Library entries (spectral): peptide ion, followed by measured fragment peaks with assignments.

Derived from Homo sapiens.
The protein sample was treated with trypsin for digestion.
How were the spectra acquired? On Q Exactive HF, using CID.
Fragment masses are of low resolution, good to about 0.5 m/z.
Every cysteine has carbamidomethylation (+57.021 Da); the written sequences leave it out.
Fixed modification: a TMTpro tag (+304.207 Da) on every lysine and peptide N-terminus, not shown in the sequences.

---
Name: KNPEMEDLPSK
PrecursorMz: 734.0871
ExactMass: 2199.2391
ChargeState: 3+
ions:
  414.3: 15
  415.2: 9
  429.2: 21
  451.3: 20  # y1
  493.7: 16
  504.4: 14
  507.8: 57
  538.5: 8  # y2
  539.4: 8  # b4(2+)
  542.3: 15
  543.4: 35
  544.4: 51
  567.6: 10
  572.2: 12
  602.5: 8
  603.2: 9
  604.8: 14  # b5(2+)
  629.5: 12
  634.2: 9
  635.4: 100  # y3
  636.3: 14  # y3 isotope
  637.9: 18
  646.4: 10
  658.8: 22
  669.3: 9  # b6(2+)
  670.2: 8
  681.5: 9
  684.7: 11
  693.4: 32
  699.1: 7
  702.0: 9
  703.5: 8
  707.8: 8
  711.8: 9
  716.4: 46
  717.3: 55
  718.4: 11
  720.4: 14
  722.5: 7
  723.5: 9
  725.4: 24
  726.2: 9
  727.0: 56  # b7(2+)
  728.2: 9  # precursor-H2O(3+)
  748.5: 25  # y4
  769.7: 7
  783.5: 92  # b8(2+)
  816.4: 27
  849.4: 12
  863.5: 9  # y5
  864.9: 7
  879.4: 9
  914.1: 8
  944.5: 9
  986.4: 10
  1013.3: 11
  1014.4: 10
  1020.3: 10
  1021.4: 21
  1022.2: 39
  1023.2: 27
  1058.5: 18
  1170.5: 9
  1187.6: 30
Confidence in the match: firm, 99%

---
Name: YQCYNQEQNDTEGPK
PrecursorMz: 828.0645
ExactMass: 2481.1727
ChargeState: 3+
ions:
  433.4: 8  # y1-H2O
  451.4: 23  # y1
  468.3: 11  # b1
  546.7: 7
  548.4: 52  # y2
  549.4: 14  # y2 isotope
  581.6: 9
  588.6: 7
  596.4: 10  # b2
  597.4: 9
  599.3: 7
  605.4: 100  # y3
  606.5: 18  # y3 isotope
  646.3: 7
  682.5: 11
  709.4: 7
  730.3: 13
  734.5: 16  # y4
  735.4: 8  # y4 isotope
  754.9: 9
  758.9: 8
  764.4: 9
  766.5: 14
  767.4: 10
  769.3: 8
  775.3: 42
  776.2: 12
  778.0: 8
  782.9: 13
  784.4: 15
  787.2: 9
  788.1: 7
  789.1: 8
  792.7: 25
  793.4: 21
  796.8: 7
  797.8: 8
  801.8: 8
  807.2: 7
  810.4: 88
  811.4: 17
  812.4: 7
  816.5: 21
  835.6: 43  # y5
  836.6: 26  # y5 isotope
  866.1: 7  # b11-H2O(2+)
  874.8: 16  # b11(2+)
  875.4: 18
  919.4: 21  # b4
  922.5: 8
  930.7: 45  # b12-H2O(2+)
  931.5: 8
  939.8: 15  # b12(2+)
  950.4: 7  # y6
  959.1: 12  # b13-H2O(2+)
  960.0: 10
  968.3: 13  # b13(2+)
  1161.5: 17  # b6
  1162.5: 10  # b6 isotope
  1163.8: 10
  1290.5: 11  # b7
  1291.7: 10  # b7 isotope
  1418.7: 7  # b8
  1419.5: 11
Confidence in the match: firm, 99%

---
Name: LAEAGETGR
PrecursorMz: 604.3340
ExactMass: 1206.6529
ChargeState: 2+
ions:
  230.2: 8
  305.2: 12
  323.3: 6
  333.2: 39  # y3
  390.3: 10  # a1
  418.3: 36  # b1
  419.1: 7  # b1 isotope
  420.2: 7
  434.4: 12
  451.3: 20
  464.2: 9
  476.3: 10
  485.3: 8
  489.4: 15  # b2
  491.3: 7
  502.6: 7
  505.3: 6
  521.2: 8
  547.3: 9
  552.0: 11
  560.4: 16
  563.3: 23
  564.4: 10
  568.2: 10
  569.4: 23
  572.5: 26
  573.5: 15
  574.5: 6
  576.4: 24
  578.3: 12
  582.4: 24
  583.3: 10
  584.1: 7
  586.4: 79
  587.3: 23
  588.5: 7
  589.5: 7
  590.3: 54  # y6
  591.1: 10  # y6 isotope
  595.4: 81  # precursor-H2O(2+)
  598.2: 8
  618.4: 38  # b3
  645.4: 20
  681.3: 15
  689.5: 14  # b4
  719.3: 10  # y7
  746.4: 7  # b5
  790.4: 40  # y8
  791.4: 7  # y8 isotope
  875.5: 52  # b6
  876.4: 8  # b6 isotope
  903.4: 7
  976.5: 11  # b7
  978.5: 16
  1033.5: 11  # b8
  1046.5: 16
  1047.5: 47
  1048.5: 25
  1049.6: 22
  1050.5: 100
  1051.5: 48
  1052.5: 71
  1053.5: 37
  1078.5: 9
Confidence in the match: firm, 99%